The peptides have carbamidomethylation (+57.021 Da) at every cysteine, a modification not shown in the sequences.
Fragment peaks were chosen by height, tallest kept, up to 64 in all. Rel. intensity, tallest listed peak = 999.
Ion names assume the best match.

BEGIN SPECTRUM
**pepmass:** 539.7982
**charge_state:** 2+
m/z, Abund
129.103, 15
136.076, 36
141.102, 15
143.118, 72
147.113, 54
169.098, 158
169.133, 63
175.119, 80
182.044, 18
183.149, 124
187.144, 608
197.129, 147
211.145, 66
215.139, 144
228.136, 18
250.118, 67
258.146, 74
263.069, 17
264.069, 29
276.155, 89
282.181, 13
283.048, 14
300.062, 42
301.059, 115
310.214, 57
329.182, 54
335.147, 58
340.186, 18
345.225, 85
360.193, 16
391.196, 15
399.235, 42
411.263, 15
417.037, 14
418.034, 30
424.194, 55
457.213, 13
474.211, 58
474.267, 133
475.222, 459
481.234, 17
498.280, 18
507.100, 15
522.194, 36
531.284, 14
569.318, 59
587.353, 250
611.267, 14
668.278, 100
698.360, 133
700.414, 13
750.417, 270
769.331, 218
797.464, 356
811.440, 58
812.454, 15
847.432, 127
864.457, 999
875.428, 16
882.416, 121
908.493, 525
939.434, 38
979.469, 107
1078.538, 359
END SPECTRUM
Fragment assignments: {"y1": 175.12, "y3": 345.23, "y4": 474.27, "y5": 587.35, "y6": 750.42, "y7": 864.46, "b2": 215.14, "b3": 329.18, "y7-17": 847.43, "b2-18": 197.13, "b4-17": 475.22, "a2": 187.14, "p-17^2+": 531.28, "internal LN": 228.14, "internal LNY": 391.20, "imm Y": 136.08}
Peptide matches:
1. TLNYIEGLR - secure, 99%
Modifications: none; Formula: C48H79N13O15; Calculated mass: 1077.5819 Da; Precursor error: -0.0 ppm; Matched intensity: 49%; Cleavages seen: 6 of 8; Species: Trichoplusia ni

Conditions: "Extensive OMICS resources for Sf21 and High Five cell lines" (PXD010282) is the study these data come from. Organisms in this study: Spodoptera frugiperda and Trichoplusia ni. Recorded for this sample: strain: High Five; material: cells; extract: tryptic peptides, high pH reversed-phase prefractionated; method: MaxQuant Andromeda peak list, HCD FTMS. Proteins were subjected to digestion with trypsin. The software merged each recognised isotope cluster into one peak at charge 1.